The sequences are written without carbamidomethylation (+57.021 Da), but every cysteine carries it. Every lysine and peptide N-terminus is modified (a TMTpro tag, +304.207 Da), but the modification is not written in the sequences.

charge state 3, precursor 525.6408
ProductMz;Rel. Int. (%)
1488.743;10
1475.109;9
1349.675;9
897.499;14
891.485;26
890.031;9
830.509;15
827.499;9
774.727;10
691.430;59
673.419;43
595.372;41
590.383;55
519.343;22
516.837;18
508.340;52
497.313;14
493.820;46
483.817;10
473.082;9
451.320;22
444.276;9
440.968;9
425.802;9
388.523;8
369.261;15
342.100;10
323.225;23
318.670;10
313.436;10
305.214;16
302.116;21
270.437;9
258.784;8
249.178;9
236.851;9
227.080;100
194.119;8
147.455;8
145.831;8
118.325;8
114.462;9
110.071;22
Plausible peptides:
- TLATMSASGK: confident
Monoisotopic mass: 1573.8995 Da; Error: +0.7 ppm; Bonds covered: 6 of 9; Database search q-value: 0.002; Measured neutral mass: 1573.901 Da; Order taken from the database: T1-L2, M5-A7
Peak annotations: 305.21 (tag ion), 451.32 (y1), 508.34 (y2), 519.34 (b2), 590.38 (b3), 595.37 (y3), 673.42 (b4-H2O), 691.43 (b4), 891.49 (b6-H2O)

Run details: Proteins were digested with trypsin. The instrument in this experiment was Orbitrap Exploris 480. Processing: isotope clusters collapsed and converted to charge 1; other peaks left as measured.